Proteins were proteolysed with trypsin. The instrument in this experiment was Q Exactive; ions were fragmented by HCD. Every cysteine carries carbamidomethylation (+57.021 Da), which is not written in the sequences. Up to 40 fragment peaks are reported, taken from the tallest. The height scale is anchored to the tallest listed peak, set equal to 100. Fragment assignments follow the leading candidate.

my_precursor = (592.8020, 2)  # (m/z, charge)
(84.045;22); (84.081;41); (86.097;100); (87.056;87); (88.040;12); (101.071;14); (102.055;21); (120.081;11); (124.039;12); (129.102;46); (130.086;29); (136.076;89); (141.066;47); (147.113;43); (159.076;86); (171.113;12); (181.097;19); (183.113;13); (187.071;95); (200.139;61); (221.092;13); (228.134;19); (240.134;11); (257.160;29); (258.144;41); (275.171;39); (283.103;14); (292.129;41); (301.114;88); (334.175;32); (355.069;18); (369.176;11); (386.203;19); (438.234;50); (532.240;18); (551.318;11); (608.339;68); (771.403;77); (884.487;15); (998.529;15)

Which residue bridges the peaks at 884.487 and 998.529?
Measured gap 114.042 versus residue mass 114.043: a match to asparagine (N).

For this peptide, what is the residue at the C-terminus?
Lysine, i.e. K.

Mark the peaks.
147.113 → y1 +K
275.171 → y2 +Q
438.234 → y3 +Y
551.318 → y4 +L
608.339 → y5 +G
771.403 → y6 +Y
386.203 → y6^2+
884.487 → y7 +L
998.529 → y8 +N
187.071 → b2 +GE
301.114 → b3 +N
129.102 → y1-H2O
130.086 → y1-NH3
257.160 → y2-H2O
258.144 → y2-NH3
283.103 → b3-H2O
159.076 → a2
171.113 → GL internal
200.139 → NL-CO internal
221.092 → YG internal
228.134 → NL internal
292.129 → YQ internal
334.175 → LYG internal
84.045 → immonium E-H2O
84.081 → immonium K-NH3
86.097 → immonium L/I
87.056 → immonium N
101.071 → immonium Q
102.055 → immonium E
136.076 → immonium Y

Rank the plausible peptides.
- GENLYGLYQK (firm)

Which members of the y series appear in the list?
y1, y2, y3, y4, y5, y6, y7 and y8.

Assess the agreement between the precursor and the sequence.
The expected m/z is 592.8009, making the error +1.8 ppm.

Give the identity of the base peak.
That peak, m/z 86.097, is immonium L/I: the immonium ion of leucine or isoleucine.